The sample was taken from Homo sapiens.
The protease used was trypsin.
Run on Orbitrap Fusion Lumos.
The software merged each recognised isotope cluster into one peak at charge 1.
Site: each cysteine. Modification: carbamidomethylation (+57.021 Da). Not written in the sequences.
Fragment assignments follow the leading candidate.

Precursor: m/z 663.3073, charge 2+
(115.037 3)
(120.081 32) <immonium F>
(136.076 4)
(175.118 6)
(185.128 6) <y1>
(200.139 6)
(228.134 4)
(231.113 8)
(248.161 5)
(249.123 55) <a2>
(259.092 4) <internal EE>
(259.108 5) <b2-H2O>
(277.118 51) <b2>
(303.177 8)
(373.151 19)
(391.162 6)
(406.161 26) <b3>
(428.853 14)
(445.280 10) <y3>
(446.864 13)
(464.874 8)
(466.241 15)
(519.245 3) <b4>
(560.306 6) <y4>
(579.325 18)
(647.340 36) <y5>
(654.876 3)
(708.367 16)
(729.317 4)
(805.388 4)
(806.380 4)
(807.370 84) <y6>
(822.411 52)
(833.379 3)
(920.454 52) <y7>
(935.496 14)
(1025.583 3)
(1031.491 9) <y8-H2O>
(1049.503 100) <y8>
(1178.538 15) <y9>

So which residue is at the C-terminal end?
Arginine (R)

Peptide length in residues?
Residue count: 10.

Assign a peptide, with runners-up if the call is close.
FEELCSDLFR(+10) (99%)